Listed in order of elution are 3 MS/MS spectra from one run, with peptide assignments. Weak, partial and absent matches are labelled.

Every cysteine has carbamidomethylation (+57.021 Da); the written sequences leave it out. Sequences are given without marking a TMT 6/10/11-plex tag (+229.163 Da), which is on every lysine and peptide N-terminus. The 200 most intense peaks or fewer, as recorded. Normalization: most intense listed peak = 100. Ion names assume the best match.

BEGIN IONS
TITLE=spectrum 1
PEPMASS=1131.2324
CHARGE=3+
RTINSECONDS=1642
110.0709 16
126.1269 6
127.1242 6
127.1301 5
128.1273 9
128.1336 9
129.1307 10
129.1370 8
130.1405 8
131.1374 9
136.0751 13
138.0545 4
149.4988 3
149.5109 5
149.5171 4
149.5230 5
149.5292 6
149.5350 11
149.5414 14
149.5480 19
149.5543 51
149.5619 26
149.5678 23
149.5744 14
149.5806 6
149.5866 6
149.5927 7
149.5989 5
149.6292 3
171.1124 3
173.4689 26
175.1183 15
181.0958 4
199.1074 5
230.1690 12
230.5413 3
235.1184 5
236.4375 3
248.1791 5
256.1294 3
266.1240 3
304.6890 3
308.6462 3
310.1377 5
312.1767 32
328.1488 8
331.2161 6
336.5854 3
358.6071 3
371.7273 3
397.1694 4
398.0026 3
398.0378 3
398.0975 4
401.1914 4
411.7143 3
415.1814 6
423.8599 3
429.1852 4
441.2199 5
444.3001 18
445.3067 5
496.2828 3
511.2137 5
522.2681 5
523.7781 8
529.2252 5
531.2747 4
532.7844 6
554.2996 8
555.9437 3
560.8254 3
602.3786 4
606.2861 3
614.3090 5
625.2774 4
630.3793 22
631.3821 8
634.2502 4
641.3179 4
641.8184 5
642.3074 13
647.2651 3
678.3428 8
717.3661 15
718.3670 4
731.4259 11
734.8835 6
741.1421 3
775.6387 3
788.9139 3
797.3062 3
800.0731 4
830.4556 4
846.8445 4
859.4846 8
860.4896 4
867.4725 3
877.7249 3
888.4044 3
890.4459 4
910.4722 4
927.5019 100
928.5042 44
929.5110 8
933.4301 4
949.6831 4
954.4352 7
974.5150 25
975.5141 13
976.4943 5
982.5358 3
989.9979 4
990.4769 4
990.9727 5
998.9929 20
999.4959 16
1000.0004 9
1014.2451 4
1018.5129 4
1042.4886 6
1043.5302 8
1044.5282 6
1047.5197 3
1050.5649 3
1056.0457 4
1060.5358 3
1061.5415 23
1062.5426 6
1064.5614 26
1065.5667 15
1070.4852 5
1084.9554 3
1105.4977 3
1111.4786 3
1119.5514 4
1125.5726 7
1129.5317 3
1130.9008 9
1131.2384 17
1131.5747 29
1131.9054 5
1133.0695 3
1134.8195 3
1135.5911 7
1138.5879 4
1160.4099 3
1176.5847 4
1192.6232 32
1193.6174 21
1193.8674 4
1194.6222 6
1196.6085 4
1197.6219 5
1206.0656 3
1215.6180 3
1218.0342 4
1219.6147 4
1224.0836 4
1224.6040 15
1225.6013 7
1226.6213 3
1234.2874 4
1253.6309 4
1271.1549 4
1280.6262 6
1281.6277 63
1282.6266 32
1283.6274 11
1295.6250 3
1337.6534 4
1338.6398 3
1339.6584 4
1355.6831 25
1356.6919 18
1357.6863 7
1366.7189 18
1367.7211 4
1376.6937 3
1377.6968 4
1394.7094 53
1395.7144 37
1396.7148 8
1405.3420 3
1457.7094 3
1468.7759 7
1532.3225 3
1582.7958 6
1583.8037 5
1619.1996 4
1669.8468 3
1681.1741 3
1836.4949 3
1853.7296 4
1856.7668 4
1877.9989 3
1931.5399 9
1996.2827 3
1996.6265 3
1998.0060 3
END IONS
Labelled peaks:
mz,ion
175.1183,y1
312.1767,y2
441.2199,y3
554.2996,y4
717.3661,y5
830.4556,y6
927.5019,y7
1064.5614,y8
532.7844,y8++
1135.5911,y9
1192.6232,y10
1355.6831,y11
678.3428,y11++
1468.7759,y12
734.8835,y12++
1582.7958,y13
1669.8468,y14
998.9929,y17++
331.2161,b1
444.3001,b2
630.3793,b3
731.4259,b4
859.4846,b5
974.5150,b6
1061.5415,b7
1224.6040,b8
1281.6277,b9
1394.7094,b10
1337.6534,b22++
910.4722,y7-NH3
523.7781,y8-H2O++
1338.6398,y11-NH3
989.9979,y17-H2O++
990.4769,y17-NH3++
1043.5302,b7-H2O
1376.6937,b10-H2O
1377.6968,b10-NH3
1224.0836,b20-NH3++
602.3786,a3
1196.6085,a8
1253.6309,a9
1366.7189,a10
1130.9008,p+++
171.1124,internal GI
181.0958,internal PT-H2O
199.1074,internal PT
235.1184,internal HP
266.1240,internal GAH
310.1377,internal PTE-H2O
328.1488,internal PTE
415.1814,internal PTES
429.1852,internal YGAH
529.2252,internal PTESN
642.3074,internal PTESNL
110.0709,imm H
136.0751,imm Y
230.1690,cleaved tag
126.1269,reporter ion
127.1242,reporter ion
127.1301,reporter ion
128.1273,reporter ion
128.1336,reporter ion
129.1307,reporter ion
129.1370,reporter ion
130.1405,reporter ion
131.1374,reporter ion
445.3067,b2 M+1
631.3821,b3 M+1
718.3670,y5 M+1
860.4896,b5 M+1
928.5042,y7 M+1
929.5110,y7 M+2
975.5141,b6 M+1
990.9727,y17-NH3++ M+1
999.4959,y17++ M+1
1000.0004,y17++ M+2
1044.5282,b7-H2O M+1
1062.5426,b7 M+1
1065.5667,y8 M+1
1131.2384,p+++ M+1
1131.5747,p+++ M+2
1131.9054,p+++ M+3
1193.6174,y10 M+1
1194.6222,y10 M+2
1197.6219,a8 M+1
1225.6013,b8 M+1
1282.6266,b9 M+1
1283.6274,b9 M+2
1356.6919,y11 M+1
1357.6863,y11 M+2
1367.7211,a10 M+1
1395.7144,b10 M+1
1396.7148,b10 M+2
1583.8037,y13 M+1
Leading candidate: TLWTQDSYGIPTESNLYGAHPIYLEHR selected as M+1 (98%)
Modified residues: only the fixed ones; Protein: Probable alpha/beta-glucosidase agdC (CTHT_0050770, G0SD45); Location: 191-217; Residues whose order the peaks leave open: P11-E13

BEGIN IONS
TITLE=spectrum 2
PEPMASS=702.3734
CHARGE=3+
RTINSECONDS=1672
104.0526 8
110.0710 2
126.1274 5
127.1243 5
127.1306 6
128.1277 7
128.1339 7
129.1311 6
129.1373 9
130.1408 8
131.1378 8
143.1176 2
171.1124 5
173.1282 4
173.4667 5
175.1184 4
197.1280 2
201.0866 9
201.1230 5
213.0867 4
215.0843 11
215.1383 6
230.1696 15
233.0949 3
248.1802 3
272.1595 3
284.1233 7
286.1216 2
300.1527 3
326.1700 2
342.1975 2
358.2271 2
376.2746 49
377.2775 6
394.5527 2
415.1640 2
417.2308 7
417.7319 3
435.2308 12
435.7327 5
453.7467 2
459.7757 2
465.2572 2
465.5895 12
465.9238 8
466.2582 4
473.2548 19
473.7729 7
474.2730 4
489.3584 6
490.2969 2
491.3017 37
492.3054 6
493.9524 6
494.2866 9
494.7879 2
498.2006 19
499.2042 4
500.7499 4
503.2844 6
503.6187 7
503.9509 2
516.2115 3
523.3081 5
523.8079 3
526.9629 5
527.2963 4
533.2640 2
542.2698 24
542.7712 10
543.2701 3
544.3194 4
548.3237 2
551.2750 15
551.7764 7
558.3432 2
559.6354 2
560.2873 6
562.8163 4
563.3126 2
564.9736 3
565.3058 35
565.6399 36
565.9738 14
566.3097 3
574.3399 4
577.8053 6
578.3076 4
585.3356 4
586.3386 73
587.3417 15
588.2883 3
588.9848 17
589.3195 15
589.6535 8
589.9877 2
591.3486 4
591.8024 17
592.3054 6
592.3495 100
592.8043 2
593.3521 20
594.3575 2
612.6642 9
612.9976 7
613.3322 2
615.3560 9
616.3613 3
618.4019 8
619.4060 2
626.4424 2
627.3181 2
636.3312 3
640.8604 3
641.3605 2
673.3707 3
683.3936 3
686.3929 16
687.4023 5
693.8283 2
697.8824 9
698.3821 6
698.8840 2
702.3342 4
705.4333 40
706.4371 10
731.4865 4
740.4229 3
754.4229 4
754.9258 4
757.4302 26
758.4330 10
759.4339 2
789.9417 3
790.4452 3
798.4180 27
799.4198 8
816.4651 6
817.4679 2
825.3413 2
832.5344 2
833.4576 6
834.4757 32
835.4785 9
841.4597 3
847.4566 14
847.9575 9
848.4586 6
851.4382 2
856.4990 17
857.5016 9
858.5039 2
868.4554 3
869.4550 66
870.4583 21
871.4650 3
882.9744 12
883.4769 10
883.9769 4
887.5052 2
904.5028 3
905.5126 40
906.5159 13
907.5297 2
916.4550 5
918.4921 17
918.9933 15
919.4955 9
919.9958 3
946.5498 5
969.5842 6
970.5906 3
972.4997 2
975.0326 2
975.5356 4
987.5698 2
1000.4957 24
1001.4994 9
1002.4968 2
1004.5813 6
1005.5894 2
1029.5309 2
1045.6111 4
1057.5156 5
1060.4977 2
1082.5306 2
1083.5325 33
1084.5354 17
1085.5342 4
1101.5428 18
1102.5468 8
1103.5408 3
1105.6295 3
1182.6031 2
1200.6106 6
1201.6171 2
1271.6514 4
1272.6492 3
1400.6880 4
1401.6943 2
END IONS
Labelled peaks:
mz,ion
376.2746,y1
491.3017,y2
592.3495,y3
705.4333,y4
834.4757,y5
905.5126,y6
1004.5813,y7
1105.6295,y8
358.2271,b1
473.2548,b2
586.3386,b3
683.3936,b4
798.4180,b5
869.4550,b6
1000.4957,b7
1101.5428,b8
1200.6106,b9
1271.6514,b10
1400.6880,b11
574.3399,y3-H2O
816.4651,y5-H2O
887.5052,y6-H2O
851.4382,b6-H2O
1083.5325,b8-H2O
1182.6031,b9-H2O
558.3432,a3
841.4597,a6
972.4997,a7
143.1176,internal VA-CO
171.1124,internal VA
173.1282,internal TV-CO
197.1280,internal IT-H2O
201.0866,internal AE
201.1230,internal TV
213.0867,internal PN(+0.98)
215.0843,internal MT-H2O
215.1383,internal IT
233.0949,internal MT
272.1595,internal TVA
284.1233,internal PN(+0.98)A
300.1527,internal VAE
326.1700,internal DLP
415.1640,internal PN(+0.98)AM
516.2115,internal PN(+0.98)AMT
104.0526,imm M
230.1696,cleaved tag
126.1274,reporter ion
127.1243,reporter ion
127.1306,reporter ion
128.1277,reporter ion
128.1339,reporter ion
129.1311,reporter ion
129.1373,reporter ion
130.1408,reporter ion
131.1378,reporter ion
377.2775,y1 M+1
492.3054,y2 M+1
587.3417,b3 M+1
593.3521,y3 M+1
594.3575,y3 M+2
706.4371,y4 M+1
799.4198,b5 M+1
817.4679,y5-H2O M+1
835.4785,y5 M+1
870.4583,b6 M+1
871.4650,b6 M+2
906.5159,y6 M+1
1001.4994,b7 M+1
1002.4968,b7 M+2
1005.5894,y7 M+1
1084.5354,b8-H2O M+1
1085.5342,b8-H2O M+2
1102.5468,b8 M+1
1103.5408,b8 M+2
1201.6171,b9 M+1
1272.6492,b10 M+1
1401.6943,b11 M+1
Leading candidate: QDLPN(+0.98)AMTVAEITDK (99%)
Modified residues: deamidation on N5; Protein: ADP-ribosylation factor (CTHT_0058060, G0SCQ5); Location: 131-145; Residues whose order the peaks leave open: none

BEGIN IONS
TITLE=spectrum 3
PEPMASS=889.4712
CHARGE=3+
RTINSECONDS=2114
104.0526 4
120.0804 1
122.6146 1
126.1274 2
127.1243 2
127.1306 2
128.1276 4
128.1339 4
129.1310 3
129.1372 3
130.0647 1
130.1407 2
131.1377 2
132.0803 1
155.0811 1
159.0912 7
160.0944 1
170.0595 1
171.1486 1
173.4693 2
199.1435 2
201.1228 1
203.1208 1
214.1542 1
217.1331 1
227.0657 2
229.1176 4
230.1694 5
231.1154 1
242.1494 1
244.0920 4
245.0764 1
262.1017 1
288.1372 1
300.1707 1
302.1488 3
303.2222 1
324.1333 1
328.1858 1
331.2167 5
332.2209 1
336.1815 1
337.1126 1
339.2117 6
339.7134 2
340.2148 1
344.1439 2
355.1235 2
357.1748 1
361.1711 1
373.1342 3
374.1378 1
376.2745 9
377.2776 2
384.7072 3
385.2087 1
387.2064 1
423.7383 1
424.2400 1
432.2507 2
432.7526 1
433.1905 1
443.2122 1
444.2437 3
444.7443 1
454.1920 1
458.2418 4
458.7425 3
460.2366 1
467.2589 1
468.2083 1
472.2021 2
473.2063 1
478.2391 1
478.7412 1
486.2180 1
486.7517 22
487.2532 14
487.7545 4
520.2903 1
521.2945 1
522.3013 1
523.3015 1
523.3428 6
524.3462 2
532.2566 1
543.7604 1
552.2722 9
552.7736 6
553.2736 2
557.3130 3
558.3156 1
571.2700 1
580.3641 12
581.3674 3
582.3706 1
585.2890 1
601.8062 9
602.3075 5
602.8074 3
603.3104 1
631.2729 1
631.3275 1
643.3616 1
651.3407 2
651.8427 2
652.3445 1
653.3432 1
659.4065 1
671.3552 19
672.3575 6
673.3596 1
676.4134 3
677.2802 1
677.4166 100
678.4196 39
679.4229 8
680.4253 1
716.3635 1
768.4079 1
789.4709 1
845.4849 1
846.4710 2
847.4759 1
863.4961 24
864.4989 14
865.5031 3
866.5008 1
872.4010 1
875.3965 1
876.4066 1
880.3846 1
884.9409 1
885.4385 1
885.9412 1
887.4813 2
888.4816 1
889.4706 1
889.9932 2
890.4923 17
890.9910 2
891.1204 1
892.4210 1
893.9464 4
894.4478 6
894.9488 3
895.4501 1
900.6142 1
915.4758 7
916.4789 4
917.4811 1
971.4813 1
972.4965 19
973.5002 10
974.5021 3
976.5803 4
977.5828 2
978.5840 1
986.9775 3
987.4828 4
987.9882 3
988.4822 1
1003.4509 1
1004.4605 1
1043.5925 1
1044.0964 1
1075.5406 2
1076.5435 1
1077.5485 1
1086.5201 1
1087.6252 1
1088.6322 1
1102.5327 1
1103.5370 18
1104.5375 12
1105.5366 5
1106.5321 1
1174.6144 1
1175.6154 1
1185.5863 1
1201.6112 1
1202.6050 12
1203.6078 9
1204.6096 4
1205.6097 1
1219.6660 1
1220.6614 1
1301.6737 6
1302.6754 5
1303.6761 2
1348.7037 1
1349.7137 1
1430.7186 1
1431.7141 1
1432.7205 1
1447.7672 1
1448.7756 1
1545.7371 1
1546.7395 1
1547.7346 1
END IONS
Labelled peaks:
mz,ion
376.2745,y1
523.3428,y2
580.3641,y3
677.4166,y4
339.2117,y4++
331.2167,b1
557.3130,b3
671.3552,b4
768.4079,b5
915.4758,b6
972.4965,b7
1103.5370,b8
1202.6050,b9
1301.6737,b10
1430.7186,b11
1545.7371,b12
659.4065,y4-H2O
653.3432,b4-H2O
1086.5201,b8-NH3
1185.5863,b9-NH3
303.2222,a1
643.3616,a4
887.4813,a6
1075.5406,a8
1174.6144,a9
155.0811,internal PG
171.1486,internal VV-CO
199.1435,internal VV
201.1228,internal VE-CO
203.1208,internal MV-CO
214.1542,internal QL-CO
227.0657,internal ED-H2O
229.1176,internal VE
231.1154,internal MV
242.1494,internal QL
244.0920,internal EN
245.0764,internal ED
288.1372,internal GMV
302.1488,internal PFG
328.1858,internal VVE
344.1439,internal VED
355.1235,internal EDQ-H2O
357.1748,internal DQL
373.1342,internal EDQ
387.2064,internal GMVV
433.1905,internal PFGM
443.2122,internal VVED
472.2021,internal VEDQ
486.2180,internal EDQL
532.2566,internal PFGMV
631.3275,internal PFGMVV
104.0526,imm M
120.0804,imm F
159.0912,imm W
230.1694,cleaved tag
126.1274,reporter ion
127.1243,reporter ion
127.1306,reporter ion
128.1276,reporter ion
128.1339,reporter ion
129.1310,reporter ion
129.1372,reporter ion
130.1407,reporter ion
131.1377,reporter ion
160.0944,imm W M+1
332.2209,b1 M+1
339.7134,y4++ M+1
340.2148,y4++ M+2
374.1378,internal EDQ M+1
377.2776,y1 M+1
473.2063,internal VEDQ M+1
524.3462,y2 M+1
558.3156,b3 M+1
581.3674,y3 M+1
582.3706,y3 M+2
672.3575,b4 M+1
673.3596,b4 M+2
678.4196,y4 M+1
679.4229,y4 M+2
680.4253,y4 M+3
888.4816,a6 M+1
916.4789,b6 M+1
917.4811,b6 M+2
973.5002,b7 M+1
974.5021,b7 M+2
1076.5435,a8 M+1
1077.5485,a8 M+2
1104.5375,b8 M+1
1105.5366,b8 M+2
1106.5321,b8 M+3
1175.6154,a9 M+1
1203.6078,b9 M+1
1204.6096,b9 M+2
1205.6097,b9 M+3
1302.6754,b10 M+1
1303.6761,b10 M+2
1431.7141,b11 M+1
1432.7205,b11 M+2
1546.7395,b12 M+1
1547.7346,b12 M+2
Leading candidate: TPENPFGMVVEDQLW(+15.99)PGFK selected as M+1 (80%); else TPENPFGM(+15.99)VVEDQLWPGFK selected as M+1 (10%)
Protein: Uncharacterized protein (CTHT_0024080, G0S549); Location: 358-376

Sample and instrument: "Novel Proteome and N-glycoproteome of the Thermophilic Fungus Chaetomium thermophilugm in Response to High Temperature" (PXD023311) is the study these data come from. Derived from Thermochaetoides thermophila. The peptides result from digestion with trypsin. Instrument = Q Exactive Plus; fragmentation = HCD.